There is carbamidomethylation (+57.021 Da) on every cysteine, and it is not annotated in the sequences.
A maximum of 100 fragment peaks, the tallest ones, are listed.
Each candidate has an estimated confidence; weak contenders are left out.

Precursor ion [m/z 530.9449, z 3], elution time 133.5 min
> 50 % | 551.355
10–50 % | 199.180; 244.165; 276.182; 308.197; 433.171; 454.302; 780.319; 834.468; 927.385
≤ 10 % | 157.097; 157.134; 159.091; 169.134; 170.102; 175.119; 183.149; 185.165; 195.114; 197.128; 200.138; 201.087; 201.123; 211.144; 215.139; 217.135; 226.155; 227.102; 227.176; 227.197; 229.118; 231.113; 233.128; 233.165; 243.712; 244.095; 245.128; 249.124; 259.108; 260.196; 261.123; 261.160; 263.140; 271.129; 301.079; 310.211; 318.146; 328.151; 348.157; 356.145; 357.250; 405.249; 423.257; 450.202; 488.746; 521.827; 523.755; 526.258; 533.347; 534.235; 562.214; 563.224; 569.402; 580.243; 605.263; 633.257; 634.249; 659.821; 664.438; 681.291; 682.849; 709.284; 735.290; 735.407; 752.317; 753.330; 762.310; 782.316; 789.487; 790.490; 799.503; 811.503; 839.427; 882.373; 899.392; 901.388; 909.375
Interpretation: FPYGDEAFIPPLPK
Confidence: 0.99
Monoisotopic mass: 1589.8130 Da | Explained intensity: 64% | Bond coverage: 9 of 13 | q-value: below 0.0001 | Protein match: Aconitate hydratase A (aco, O67656) | Species: Aquifex aeolicus
Identified fragments:
ion	m/z
IP-CO internal	183.149
PP internal	195.114
EA internal	201.087
IP internal	211.144
a2	217.135
y2-H2O	226.155
PY-CO internal	233.128
FI-CO internal	233.165
y2	244.165
b2	245.128
PY internal	261.123
FI internal	261.160
y5++	276.182
IPP internal	308.197
PYG internal	318.146
EAF internal	348.157
y3	357.250
PPLP internal	405.249
PYGD internal	433.171
y4	454.302
y5	551.355
PYGDE internal	562.214
b5	580.243
y6	664.438
a6	681.291
b6	709.284
b7-H2O	762.310
b7	780.319
y7	811.503
a8	899.392
b8-H2O	909.375
b8	927.385

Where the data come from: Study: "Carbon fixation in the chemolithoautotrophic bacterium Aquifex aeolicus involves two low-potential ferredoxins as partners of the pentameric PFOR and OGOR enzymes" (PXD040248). The specimen is from Aquifex aeolicus. Sample details: strain: VF5; material: cells; medium: SME mineral medium with thiosulfate under H2/CO2; time: late exponential phase; extract: total protein extract (5% SDS), S-Trap digestion. Digestion was done with trypsin. The instrument was Q Exactive, and the fragmentation method was HCD.